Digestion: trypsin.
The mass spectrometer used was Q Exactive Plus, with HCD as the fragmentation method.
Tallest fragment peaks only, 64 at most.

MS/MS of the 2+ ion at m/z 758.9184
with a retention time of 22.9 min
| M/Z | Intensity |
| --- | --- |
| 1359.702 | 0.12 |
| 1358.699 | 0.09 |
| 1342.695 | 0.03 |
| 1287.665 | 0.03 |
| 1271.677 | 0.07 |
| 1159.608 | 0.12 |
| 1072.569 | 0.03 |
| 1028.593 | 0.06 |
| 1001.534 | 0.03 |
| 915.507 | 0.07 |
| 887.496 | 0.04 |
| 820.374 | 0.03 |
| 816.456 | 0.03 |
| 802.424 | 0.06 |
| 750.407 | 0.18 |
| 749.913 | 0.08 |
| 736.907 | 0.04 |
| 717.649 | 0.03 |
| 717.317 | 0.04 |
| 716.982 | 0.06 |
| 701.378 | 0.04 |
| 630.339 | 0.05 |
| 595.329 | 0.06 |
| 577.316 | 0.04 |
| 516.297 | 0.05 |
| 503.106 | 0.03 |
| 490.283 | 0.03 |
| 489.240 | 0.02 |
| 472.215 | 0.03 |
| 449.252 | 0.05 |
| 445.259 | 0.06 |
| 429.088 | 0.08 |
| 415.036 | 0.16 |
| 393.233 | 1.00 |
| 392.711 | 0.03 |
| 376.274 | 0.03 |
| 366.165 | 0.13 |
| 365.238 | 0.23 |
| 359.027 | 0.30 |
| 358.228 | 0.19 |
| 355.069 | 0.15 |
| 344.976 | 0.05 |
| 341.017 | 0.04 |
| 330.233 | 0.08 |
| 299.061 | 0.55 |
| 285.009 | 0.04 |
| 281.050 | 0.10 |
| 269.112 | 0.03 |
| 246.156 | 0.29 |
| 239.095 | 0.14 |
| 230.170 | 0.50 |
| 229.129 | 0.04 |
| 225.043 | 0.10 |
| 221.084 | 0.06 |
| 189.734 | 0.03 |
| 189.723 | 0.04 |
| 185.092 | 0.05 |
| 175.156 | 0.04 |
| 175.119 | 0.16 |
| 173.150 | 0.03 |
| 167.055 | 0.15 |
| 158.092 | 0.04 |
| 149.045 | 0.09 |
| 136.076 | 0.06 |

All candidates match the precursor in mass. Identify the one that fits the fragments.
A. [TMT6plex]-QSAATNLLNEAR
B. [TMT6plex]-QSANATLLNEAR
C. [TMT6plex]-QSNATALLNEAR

B: [TMT6plex]-QSANATLLNEAR. Per candidate, the matched b and y ions number 14 for A, 17 for B and 14 for C.

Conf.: very strong
Ions assigned: y1-NH3 at 158.09 | y1 at 175.12 | y2-NH3 at 229.13 | cleaved tag at 230.17 | y2 at 246.16 | a1 at 330.23 | b1 at 358.23 | b2 at 445.26 | y4-NH3 at 472.22 | y4 at 489.24 | b3 at 516.30 | b4 at 630.34 | b5 at 701.38 | prec-H2O^2 at 749.91 | prec-NH3^2 at 750.41 | b6 at 802.42 | y7 at 816.46 | y8 at 887.50 | b7 at 915.51 | y9 at 1001.53 | b8 at 1028.59 | y10 at 1072.57 | y11 at 1159.61 | b10 at 1271.68